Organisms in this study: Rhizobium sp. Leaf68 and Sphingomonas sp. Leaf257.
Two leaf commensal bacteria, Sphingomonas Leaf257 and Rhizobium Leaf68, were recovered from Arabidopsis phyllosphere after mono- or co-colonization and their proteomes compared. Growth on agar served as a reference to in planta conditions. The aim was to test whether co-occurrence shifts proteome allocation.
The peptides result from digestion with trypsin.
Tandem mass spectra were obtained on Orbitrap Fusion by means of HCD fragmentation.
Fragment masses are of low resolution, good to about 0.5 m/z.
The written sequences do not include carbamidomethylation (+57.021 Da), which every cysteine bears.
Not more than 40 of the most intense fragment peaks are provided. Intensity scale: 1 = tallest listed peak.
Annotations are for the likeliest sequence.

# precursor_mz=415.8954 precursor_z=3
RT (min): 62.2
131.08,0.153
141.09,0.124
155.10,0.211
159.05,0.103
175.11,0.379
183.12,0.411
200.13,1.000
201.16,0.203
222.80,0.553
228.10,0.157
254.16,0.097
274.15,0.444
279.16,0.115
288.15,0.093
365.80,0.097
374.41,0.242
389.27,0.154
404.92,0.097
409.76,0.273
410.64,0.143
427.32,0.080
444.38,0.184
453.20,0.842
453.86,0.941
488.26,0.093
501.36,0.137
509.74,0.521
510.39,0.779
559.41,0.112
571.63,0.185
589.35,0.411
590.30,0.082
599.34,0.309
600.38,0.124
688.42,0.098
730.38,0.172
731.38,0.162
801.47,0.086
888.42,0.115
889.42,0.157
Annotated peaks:
y1 +R: 175.11
y2 +L: 288.15
y3 +R: 444.38
y3²⁺: 222.80
y4 +D: 559.41
y6²⁺ +MG: 374.41
y7²⁺ +A: 409.76
y8²⁺ +S: 453.20
y9²⁺ +I: 509.74
b2 +NL: 228.10
y3-NH3: 427.32
y6-NH3: 730.38
y8-NH3: 888.42
a2: 200.13
Interpretation: NLISAMGDRLR
Estimated probability: 99%
Modifications: none
Formula: C51H92N18O16S
Intensity explained: 44%
Backbone bonds with an ion: 8 of 10